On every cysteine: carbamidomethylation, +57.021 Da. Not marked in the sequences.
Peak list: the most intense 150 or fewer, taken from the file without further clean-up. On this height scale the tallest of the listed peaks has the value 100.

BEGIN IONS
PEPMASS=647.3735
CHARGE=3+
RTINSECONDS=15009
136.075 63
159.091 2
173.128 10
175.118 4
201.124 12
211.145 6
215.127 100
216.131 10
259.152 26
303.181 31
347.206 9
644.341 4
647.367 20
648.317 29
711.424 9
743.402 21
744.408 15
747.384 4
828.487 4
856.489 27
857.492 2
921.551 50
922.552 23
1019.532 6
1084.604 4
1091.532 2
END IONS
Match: RASLDTVIYPLIFLYR
Assignment confidence: high, 90%
Modified residues: none; Formula: C93H146N22O23; Monoisotopic mass: 1939.0931 Da; Backbone bonds with an ion: 6 of 15; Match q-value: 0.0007; Protein match: Uncharacterized protein (PP_1934, Q88LJ7)
Fragment assignments: y1+ at 175.118; y5+ at 711.424; y7+ at 921.551; y8+ at 1084.604; b6+ at 644.341; b7+ at 743.402; b8+ at 856.489; b9+ at 1019.532; a8+ at 828.487; prec+++ at 647.367; int. SL-CO at 173.128; int. SL at 201.124; int. PL at 211.145; Y immonium at 136.075; b7+ isotope at 744.408; b8+ isotope at 857.492; y7+ isotope at 922.552

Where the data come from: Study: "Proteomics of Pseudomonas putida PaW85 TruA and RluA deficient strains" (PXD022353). The sample derives from Pseudomonas putida KT2440. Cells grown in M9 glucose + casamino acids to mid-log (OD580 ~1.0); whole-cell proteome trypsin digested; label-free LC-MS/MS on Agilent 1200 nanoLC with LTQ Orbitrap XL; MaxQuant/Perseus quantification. Conditions of this sample: strain: PaW85 (KT2440 isogenic); material: whole cells; genotype: truA deletion; medium: M9 glucose + casamino acids; time: mid-log phase. The proteins underwent trypsin digestion. The mass spectrometer was LTQ Orbitrap XL.